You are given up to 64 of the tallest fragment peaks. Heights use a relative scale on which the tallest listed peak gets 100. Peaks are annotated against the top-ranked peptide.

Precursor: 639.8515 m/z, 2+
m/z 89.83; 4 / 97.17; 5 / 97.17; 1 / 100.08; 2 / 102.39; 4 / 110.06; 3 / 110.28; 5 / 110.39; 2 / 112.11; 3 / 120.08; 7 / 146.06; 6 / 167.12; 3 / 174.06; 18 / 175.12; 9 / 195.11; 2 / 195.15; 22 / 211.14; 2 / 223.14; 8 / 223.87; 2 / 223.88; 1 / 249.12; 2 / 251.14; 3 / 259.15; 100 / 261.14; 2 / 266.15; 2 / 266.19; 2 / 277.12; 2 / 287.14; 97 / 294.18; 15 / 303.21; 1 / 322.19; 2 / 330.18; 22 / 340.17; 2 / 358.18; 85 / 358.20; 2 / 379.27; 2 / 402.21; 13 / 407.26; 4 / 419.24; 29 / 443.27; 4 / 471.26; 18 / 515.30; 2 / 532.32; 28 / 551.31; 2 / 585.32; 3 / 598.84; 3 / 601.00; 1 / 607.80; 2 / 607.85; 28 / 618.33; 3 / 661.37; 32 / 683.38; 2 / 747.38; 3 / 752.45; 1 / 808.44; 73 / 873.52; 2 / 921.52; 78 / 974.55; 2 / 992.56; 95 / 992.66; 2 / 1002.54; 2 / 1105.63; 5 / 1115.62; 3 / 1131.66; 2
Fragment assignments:
| m/z | ion |
|---|---|
| 175.12 | y1 |
| 322.19 | y2 |
| 419.24 | y3 |
| 532.32 | y4 |
| 661.37 | y5 |
| 808.44 | y6 |
| 921.52 | y7 |
| 992.56 | y8 |
| 1105.63 | y9 |
| 174.06 | b1 |
| 287.14 | b2 |
| 358.18 | b3 |
| 471.26 | b4 |
| 618.33 | b5 |
| 747.38 | b6 |
| 402.21 | y3-NH3 |
| 515.30 | y4-NH3 |
| 974.55 | y8-H2O |
| 223.14 | b2-CH4SO |
| 294.18 | b3-CH4SO |
| 340.17 | b3-H2O |
| 407.26 | b4-CH4SO |
| 683.38 | b6-CH4SO |
| 146.06 | a1 |
| 259.15 | a2 |
| 330.18 | a3 |
| 443.27 | a4 |
| 607.85 | prec-CH4SO(2+) |
| 211.14 | int. LP |
| 249.12 | int. FE-CO |
| 277.12 | int. FE |
| 120.08 | F immonium |
Best hit: [Delta:H(2)C(2)]-M[Oxidation]LALFELPFR
Conf.: 90%
Other possibilities: none
PTMs: an acetaldehyde adduct on the N-terminus and oxidation on M1
Monoisotopic mass: 1277.6842 Da
Precursor error: +3.3 ppm
Protein: Adipocyte plasma membrane-associated protein Hemomucin (Hmu, Q9VB46)
Location: 317-326
Precursor neutral mass: 1277.688 Da

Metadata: Sample species: Drosophila melanogaster. Sample details: strain: S2R+; material: cells; genotype: control knockdown (lacZ dsRNA). Proteolytic enzyme: trypsin. Acquisition: HCD on Q Exactive Plus.